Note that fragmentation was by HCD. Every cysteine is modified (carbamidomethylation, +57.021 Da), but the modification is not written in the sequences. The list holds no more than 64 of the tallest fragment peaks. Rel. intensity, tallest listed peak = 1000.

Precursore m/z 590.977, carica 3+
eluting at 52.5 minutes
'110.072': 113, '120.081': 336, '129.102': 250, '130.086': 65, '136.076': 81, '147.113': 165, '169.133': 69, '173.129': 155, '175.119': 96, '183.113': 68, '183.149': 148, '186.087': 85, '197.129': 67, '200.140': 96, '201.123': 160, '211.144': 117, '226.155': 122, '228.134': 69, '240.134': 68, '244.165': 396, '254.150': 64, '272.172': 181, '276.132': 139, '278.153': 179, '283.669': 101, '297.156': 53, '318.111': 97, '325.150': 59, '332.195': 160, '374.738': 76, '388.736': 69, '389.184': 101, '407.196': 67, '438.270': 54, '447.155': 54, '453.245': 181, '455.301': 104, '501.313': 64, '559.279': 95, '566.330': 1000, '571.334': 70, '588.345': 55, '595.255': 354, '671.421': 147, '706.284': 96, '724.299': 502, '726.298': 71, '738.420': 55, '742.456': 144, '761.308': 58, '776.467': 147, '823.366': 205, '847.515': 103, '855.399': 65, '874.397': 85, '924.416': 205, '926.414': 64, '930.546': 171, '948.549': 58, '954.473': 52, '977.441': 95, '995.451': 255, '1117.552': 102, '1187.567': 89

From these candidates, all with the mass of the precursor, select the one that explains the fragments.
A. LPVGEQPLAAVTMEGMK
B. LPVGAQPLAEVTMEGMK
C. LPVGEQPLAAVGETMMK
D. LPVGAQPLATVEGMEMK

D

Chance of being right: 0.98
Assignments: 129.102 [y1-H2O] | 130.086 [y1-NH3] | 147.113 [y1] | 169.133 [internal-PV-CO] | 173.129 [internal-TV-CO] | 183.113 [internal-TV-H2O] | 183.149 [a2] | 197.129 [internal-PV] | 201.123 [internal-TV] | 211.144 [b2] | 228.134 [internal-VGA] | 254.150 [internal-PVG] | 278.153 [y2] | 297.156 [internal-AQP] | 318.111 [internal-EGM] | 389.184 [y3-H2O] | 407.196 [y3] | 438.270 [b5] | 447.155 [internal-EGME] | 453.245 [internal-PVGAQ] | 566.330 [b6] | 595.255 [y5] | 706.284 [y6-H2O] | 724.299 [y6] | 776.467 [b8] | 823.366 [y7] | 924.416 [y8] | 930.546 [b10-H2O] | 948.549 [b10] | 977.441 [y9-H2O] | 995.451 [y9] | 1187.567 [y11-H2O]